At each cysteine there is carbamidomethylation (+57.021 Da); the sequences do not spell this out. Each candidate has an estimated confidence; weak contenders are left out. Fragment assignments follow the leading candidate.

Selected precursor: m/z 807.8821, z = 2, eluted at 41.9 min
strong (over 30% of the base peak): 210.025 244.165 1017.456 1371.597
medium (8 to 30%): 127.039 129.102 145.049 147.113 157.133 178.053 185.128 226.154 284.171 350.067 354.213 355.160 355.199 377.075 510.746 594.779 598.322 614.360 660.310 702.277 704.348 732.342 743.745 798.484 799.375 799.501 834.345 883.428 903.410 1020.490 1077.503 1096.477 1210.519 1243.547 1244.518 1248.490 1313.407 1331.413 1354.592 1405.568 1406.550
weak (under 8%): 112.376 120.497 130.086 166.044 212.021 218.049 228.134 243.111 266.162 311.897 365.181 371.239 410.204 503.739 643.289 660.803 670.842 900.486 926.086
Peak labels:
mz,ion
147.113,y1
244.165,y2
598.322,y5
883.428,y8
1020.490,y9
510.746,y9++
1077.503,y10
660.310,y12++
410.204,b4
732.342,b7
903.410,b9
1017.456,b10
1243.547,b12
1371.597,b13
129.102,y1-H2O
130.086,y1-NH3
226.154,y2-H2O
354.213,y3-H2O
355.199,y3-NH3
594.779,y11-NH3++
1096.477,b11-H2O
1354.592,b13-NH3
704.348,a7
799.375,precursor-NH3++
157.133,int AI-CO
185.128,int AI
228.134,int IN
243.111,int NQ
355.160,int PEQ
Proposed sequence: [Gln->pyro-Glu]-QAINQGHGNNPEQPK
Estimated probability: 0.99
Modified residues: cyclisation to pyroglutamate on the N-terminus | Formula: C67H103N23O24 | Theoretical neutral mass: 1613.7546 Da | Backbone bonds with an ion: 10 of 14 | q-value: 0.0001 | Source protein: Protein cup (cup, Q9VMA3) | Location: 736-750 | Protein's organism: Drosophila melanogaster | Measured neutral mass: 1613.750 Da | Order not shown by the fragments: Q1-I3, G8-N9, P11-E12

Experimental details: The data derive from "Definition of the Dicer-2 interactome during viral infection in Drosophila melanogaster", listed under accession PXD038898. organism=Drosophila melanogaster. The study maps in vivo protein partners of Dicer-2 in adult fruit flies by anti-GFP immunoprecipitation and mass spectrometry. Dicer-2 null flies complemented with wild-type, helicase-mutant or RNase III-mutant GFP::Dicer-2 were compared with control lines (wild-type and GFP-expressing) after mock (TRIS) or Drosophila C virus injection, in triplicate. Sample conditions: material: whole adult flies; extract: anti-GFP immunoprecipitate. Digestion protease: trypsin. Tandem mass spectra were obtained on Q Exactive.